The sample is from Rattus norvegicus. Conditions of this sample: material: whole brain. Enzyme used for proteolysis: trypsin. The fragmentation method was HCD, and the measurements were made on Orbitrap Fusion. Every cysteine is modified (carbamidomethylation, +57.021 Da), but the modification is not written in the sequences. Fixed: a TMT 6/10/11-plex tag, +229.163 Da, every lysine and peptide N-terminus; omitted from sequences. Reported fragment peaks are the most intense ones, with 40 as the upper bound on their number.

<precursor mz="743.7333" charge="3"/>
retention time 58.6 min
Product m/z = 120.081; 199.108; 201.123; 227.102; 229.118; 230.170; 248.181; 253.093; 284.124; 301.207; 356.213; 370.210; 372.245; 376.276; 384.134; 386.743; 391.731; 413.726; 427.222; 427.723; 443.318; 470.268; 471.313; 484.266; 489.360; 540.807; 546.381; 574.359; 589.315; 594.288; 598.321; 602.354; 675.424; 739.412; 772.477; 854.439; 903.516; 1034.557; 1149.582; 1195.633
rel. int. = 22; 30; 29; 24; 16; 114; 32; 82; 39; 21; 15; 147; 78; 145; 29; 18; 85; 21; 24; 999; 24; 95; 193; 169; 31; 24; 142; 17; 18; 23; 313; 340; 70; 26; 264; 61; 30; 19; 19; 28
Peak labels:
376.276	y1 +K
489.360	y2 +I
546.381	y3 +G
675.424	y4 +E
772.477	y5 +P
386.743	y5++
903.516	y6 +M
1034.557	y7 +M
1149.582	y8 +D
301.207	b1 +A
372.245	b2 +A
471.313	b3 +V
602.354	b4 +M
739.412	b5 +H
370.210	b5++
854.439	b6 +D
427.723	b6++
484.266	b7++ +I
540.807	b8++ +L
1195.633	b9 +D
598.321	b9++
589.315	b9-H2O++
443.318	a3
574.359	a4
199.108	internal PE-CO
201.123	internal DI-CO
227.102	internal PE
229.118	internal DI
253.093	internal HD
284.124	internal PEG
384.134	internal MHD
230.170	whole tag
Best match: AAVMHDILDMMPEGIK
Match probability: 99%
Calculated monoisotopic mass: 2228.1773 Da
Bonds covered: 15 of 15
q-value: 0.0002
Taxon: Rattus norvegicus
Order not fixed by the main ion series: none